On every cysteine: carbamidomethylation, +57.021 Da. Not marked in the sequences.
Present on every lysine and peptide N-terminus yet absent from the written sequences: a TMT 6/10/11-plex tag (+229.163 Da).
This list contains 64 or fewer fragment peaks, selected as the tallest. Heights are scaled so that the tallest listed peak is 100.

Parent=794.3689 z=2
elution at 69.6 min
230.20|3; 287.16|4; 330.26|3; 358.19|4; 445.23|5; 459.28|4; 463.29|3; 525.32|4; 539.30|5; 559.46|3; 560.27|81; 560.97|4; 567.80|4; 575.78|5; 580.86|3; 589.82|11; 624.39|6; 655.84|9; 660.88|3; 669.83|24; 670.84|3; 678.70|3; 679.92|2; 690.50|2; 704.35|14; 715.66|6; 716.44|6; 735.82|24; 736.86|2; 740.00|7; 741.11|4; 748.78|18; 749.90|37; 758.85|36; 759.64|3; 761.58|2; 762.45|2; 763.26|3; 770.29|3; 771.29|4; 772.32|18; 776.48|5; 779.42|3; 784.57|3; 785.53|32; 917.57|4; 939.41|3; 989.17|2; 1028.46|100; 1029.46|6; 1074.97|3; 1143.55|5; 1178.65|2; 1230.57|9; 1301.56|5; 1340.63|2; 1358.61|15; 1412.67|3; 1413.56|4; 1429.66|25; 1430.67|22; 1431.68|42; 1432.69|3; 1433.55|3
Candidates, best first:
  GASDKCTCCA - 99%
Modified residues: only the fixed ones
Intensity explained: 48%
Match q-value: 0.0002
Residues whose order the peaks leave open: C6-T7
Annotated peaks:
1028.46 → y6
1143.55 → y7
1230.57 → y8
1301.56 → y9
287.16 → b1
358.19 → b2
445.23 → b3
560.27 → b4
917.57 → b5
1178.65 → b7
589.82 → b7 2+
669.83 → b8 2+
749.90 → b9 2+
330.26 → a2
785.53 → precursor-H2O 2+
1029.46 → y6 13C

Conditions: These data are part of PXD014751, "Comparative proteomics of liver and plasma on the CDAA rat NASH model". The sample material stems from Rattus norvegicus. Experimental condition: strain: Han Wistar (RjHan:WI); time: 12 weeks on diet; diet: CDAA and CSAA animals mixed in one TMT plex. Digestion of the proteins employed trypsin. Instrument = Orbitrap Fusion Lumos; fragmentation = CID. The fragment scans are low resolution (about ±0.5 m/z).